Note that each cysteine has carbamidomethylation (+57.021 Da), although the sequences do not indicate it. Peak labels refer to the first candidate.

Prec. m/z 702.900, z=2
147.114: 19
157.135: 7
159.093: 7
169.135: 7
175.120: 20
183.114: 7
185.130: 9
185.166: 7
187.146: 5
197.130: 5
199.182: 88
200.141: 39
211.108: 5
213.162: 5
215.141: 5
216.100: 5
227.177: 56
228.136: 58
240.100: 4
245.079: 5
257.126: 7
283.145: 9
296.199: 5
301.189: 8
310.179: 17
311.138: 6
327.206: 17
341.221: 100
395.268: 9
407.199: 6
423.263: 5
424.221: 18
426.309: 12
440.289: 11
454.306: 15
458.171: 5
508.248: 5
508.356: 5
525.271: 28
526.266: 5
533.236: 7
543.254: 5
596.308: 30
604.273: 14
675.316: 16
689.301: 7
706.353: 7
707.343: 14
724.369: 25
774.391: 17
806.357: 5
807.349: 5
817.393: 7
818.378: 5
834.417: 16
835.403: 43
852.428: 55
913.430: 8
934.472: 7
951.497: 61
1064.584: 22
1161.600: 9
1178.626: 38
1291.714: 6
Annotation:
mz,ion
341.221,b3
199.182,a2
951.497,y8
228.136,internal LN
227.177,b2
852.428,y7
835.403,y7-NH3
200.141,internal LN-CO
1178.626,y10
596.308,y5
525.271,y4
724.369,y6
1064.584,y9
147.114,y1
424.221,y3
310.179,y2
327.206,internal NLV
834.417,y7-H2O
454.306,b4
707.343,y6-NH3
426.309,a4
440.289,internal LNLV
1161.600,y10-NH3
706.353,y6-H2O
185.166,internal LV-CO
934.472,y8-NH3
257.126,internal QQ
1291.714,y11
407.199,y3-NH3
508.248,y4-NH3
213.162,internal LV
216.100,internal TN
Candidates: {"ILNLVQQATNYK": "99%"}
PTMs: none
Formula: C63H105N17O19
Calculated mass: 1403.7773 Da
Matched intensity: 78%
Cleavages seen: 11 of 11
Stretches of unproven order: none

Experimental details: The biological material was derived from Bombyx mori. Sample details: material: whole animal; time: egg, freshly laid (white); stage: egg. The digest was prepared with trypsin. Spectra were recorded on Orbitrap Exploris 480 using HCD fragmentation.